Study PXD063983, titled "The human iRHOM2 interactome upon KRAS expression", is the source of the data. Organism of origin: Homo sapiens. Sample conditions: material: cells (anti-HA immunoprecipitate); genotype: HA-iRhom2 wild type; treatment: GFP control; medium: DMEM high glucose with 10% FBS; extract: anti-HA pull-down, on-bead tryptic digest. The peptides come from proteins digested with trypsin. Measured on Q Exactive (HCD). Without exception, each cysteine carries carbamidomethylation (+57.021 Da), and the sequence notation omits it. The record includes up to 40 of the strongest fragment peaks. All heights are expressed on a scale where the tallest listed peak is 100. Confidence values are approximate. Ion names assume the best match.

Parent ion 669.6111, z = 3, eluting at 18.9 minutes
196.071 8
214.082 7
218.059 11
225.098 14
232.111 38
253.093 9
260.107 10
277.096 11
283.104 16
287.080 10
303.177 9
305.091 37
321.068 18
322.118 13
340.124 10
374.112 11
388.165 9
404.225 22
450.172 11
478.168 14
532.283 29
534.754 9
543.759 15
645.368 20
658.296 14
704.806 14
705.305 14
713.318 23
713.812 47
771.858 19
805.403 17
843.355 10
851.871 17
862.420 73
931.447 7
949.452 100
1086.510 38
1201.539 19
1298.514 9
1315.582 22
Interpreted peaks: {"internal-GC": 218.059, "internal-HS": 225.098, "internal-CV-CO": 232.111, "internal-DH": 253.093, "internal-CV": 260.107, "a(3)+": 277.096, "b(3)-H2O+": 287.080, "y(2)+": 303.177, "b(3)+": 305.091, "internal-CC": 321.068, "internal-DHS": 340.124, "internal-CVQ": 388.165, "y(3)+": 404.225, "y(4)+": 532.283, "y(9)-H2O++": 534.754, "y(9)++": 543.759, "y(5)+": 645.368, "y(11)++": 658.296, "y(12)-H2O++": 713.318, "y(12)-NH3++": 713.812, "y(13)++": 771.858, "y(6)+": 805.403, "y(14)-NH3++": 843.355, "y(14)++": 851.871, "y(7)+": 862.420, "y(8)-H2O+": 931.447, "y(8)+": 949.452, "y(9)+": 1086.510, "y(10)+": 1201.539, "y(11)+": 1315.582}
Peptide call: SGCCVQNDHSGCIQTQR, probability 99%
Modifications: only the fixed ones
Molecular formula: C75H123N29O30S3
Explained intensity: 85%
Backbone bonds with an ion: 12 of 16
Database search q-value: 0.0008
Organism: Homo sapiens
Neutral mass: 2005.811 Da
Order not fixed by the main ion series: S1-C3, V5-Q6, Q16-R17